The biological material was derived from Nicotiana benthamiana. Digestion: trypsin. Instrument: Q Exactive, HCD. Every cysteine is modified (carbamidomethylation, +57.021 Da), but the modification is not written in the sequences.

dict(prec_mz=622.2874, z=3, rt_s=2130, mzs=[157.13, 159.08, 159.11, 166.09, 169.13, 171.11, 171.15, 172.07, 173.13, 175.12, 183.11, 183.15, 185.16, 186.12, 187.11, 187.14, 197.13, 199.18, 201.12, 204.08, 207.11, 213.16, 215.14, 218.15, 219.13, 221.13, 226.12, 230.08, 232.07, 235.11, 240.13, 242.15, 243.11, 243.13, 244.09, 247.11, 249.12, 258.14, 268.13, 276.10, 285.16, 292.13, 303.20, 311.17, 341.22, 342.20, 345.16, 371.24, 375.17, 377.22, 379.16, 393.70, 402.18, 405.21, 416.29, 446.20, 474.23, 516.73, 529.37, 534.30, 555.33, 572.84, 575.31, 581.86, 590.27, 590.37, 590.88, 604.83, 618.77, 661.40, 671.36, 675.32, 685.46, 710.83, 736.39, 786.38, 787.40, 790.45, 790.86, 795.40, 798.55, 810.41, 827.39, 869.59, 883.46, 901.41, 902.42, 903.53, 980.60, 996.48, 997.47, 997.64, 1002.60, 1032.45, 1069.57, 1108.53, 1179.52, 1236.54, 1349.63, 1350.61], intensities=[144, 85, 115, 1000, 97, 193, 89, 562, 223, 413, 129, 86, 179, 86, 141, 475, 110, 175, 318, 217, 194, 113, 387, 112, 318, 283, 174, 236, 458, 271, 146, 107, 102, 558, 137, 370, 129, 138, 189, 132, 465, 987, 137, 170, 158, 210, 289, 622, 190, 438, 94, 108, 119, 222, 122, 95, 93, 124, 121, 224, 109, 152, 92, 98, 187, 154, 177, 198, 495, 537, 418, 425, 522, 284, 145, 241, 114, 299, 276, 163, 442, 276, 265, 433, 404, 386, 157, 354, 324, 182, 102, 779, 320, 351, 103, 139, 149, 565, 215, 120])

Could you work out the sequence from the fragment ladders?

With a charge of 3+, the precursor at m/z 622.2874 amounts to 1863.840 Da as a neutral molecule.

y series, read from the C-terminus, starting from water plus a proton (19.018):
y1 175.12: +156.10 = R
y3 371.24: +196.12 = possibly P + V (order not shown)
y4 534.30: +163.06 = Y
y5 671.36: +137.06 = H
y6 786.38: +115.02 = D
y7 901.41: +115.03 = D
y8 1032.45: +131.04 = M
y9 1179.52: +147.07 = F
y10 1236.54: +57.02 = G
y11 1349.63: +113.09 = L/I
The last y ion falls 515.22 short of MH+, which corresponds to residues left unassigned

b series, N-terminal end first, starting from the mass of a proton (1.007):
b2 172.07: +171.06 = possibly G + N (order not shown)
b3 285.16: +113.09 = L/I

b 285.16 plus y 1349.63 differs from the neutral mass plus two protons by 231.06 = possibly A + C(+57.02) (order not shown)

These singly charged ions give only part of the sequence: [171.06]L[231.06]LGFMDDHY[196.12]R. L stands for leucine or isoleucine, which have the same mass.

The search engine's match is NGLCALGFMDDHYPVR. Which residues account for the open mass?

NG accounts for the 171.06 gap (calc. 171.064).
C(+57.02)A accounts for the 231.06 gap (calc. 231.068).
PV accounts for the 196.12 gap (calc. 196.121).
Calculated mass 1863.840 Da; observed 1863.840 Da.

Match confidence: 99%
Identified fragments:
172.07 → b_2
175.12 → y_1
186.12 → y_3^2
242.15 → internal-ALG
268.13 → b_3-17
285.16 → b_3
345.16 → internal-LCA
371.24 → y_3
393.70 → y_6^2
402.18 → internal-GLCA
516.73 → y_8^2
534.30 → y_4
590.27 → y_9^2
618.77 → y_10^2
671.36 → y_5
675.32 → y_11^2
710.83 → y_12^2
786.38 → y_6
790.86 → y_13^2
901.41 → y_7
1032.45 → y_8
1179.52 → y_9
1236.54 → y_10
1349.63 → y_11
Probably co-isolated: VM(+15.99)QALGVLLGVK (2+), giving b_2 247.11, y_3 303.20, b_3 375.17, y_4 416.29, b_4 446.20, y_5 529.37, y_7 685.46, y_8 798.55, y_10 997.64